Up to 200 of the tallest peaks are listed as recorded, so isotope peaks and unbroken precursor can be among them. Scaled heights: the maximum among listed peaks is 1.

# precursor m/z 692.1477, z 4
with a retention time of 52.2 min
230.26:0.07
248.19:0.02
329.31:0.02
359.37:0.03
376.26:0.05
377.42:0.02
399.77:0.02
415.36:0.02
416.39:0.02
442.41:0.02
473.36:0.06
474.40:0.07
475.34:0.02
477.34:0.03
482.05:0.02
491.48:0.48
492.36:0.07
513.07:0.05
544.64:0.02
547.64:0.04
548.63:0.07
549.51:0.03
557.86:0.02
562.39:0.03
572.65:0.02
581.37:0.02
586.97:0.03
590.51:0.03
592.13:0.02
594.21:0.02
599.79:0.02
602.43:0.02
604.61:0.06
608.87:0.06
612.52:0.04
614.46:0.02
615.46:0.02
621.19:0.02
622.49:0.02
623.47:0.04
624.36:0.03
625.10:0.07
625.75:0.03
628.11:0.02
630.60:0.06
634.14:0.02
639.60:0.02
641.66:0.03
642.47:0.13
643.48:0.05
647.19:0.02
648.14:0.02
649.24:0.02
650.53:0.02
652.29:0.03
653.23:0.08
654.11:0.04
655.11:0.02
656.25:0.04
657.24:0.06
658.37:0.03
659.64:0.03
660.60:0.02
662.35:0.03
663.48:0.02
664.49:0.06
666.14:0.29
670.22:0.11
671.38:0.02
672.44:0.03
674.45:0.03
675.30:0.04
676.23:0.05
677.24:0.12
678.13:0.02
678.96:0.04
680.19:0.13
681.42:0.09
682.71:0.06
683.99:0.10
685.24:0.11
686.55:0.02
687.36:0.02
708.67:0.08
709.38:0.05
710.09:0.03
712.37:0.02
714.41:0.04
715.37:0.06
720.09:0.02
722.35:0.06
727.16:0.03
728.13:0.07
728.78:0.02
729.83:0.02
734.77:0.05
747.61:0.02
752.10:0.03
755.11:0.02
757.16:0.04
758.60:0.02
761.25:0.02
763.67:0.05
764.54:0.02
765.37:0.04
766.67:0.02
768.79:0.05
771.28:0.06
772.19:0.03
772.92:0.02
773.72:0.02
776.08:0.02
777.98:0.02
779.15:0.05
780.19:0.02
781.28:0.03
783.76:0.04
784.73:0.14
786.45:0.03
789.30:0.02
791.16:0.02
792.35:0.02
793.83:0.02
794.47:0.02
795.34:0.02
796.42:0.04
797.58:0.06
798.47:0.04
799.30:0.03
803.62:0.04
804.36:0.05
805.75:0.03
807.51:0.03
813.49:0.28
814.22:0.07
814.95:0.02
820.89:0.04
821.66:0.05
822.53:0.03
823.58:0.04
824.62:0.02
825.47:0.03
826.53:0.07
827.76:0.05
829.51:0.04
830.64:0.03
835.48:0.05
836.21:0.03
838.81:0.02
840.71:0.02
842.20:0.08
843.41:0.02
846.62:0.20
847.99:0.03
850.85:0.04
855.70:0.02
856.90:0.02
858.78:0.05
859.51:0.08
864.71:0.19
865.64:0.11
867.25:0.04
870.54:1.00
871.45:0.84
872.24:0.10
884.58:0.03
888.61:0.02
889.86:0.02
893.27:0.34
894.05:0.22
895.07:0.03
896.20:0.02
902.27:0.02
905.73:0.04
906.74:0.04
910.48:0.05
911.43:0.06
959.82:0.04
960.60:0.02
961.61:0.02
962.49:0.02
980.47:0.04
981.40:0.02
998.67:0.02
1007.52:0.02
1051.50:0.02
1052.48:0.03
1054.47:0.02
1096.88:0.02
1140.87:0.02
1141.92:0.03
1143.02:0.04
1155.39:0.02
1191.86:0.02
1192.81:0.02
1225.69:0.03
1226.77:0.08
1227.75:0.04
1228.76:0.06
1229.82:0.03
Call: (tmt)-VSPEEAIK(tmt)C(nem)EDK(tmt)FTK(tmt) (confident)
Precursor error: +4.5 ppm
Bonds covered: 8 of 14
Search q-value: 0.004
Protein: Eukaryotic translation initiation factor 2 subunit 1 (Eif2s1, Q6ZWX6)
Organism: Mus musculus
Observed mass: 2764.562 Da
Marked peaks:
491.48	y4^2
893.27	b11^2
666.14	y10^3
813.49	y14^3
642.47	b4
842.20	b6
643.48	b4 M+1
376.26	y1
1225.69	y6
477.34	y2

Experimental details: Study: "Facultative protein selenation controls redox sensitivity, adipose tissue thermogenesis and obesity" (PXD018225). Sample species: Mus musculus. Proteins were digested with trypsin. The instrument was LTQ Orbitrap Velos, and the fragmentation method was CID. The fragment scans are low resolution (about ±0.5 m/z).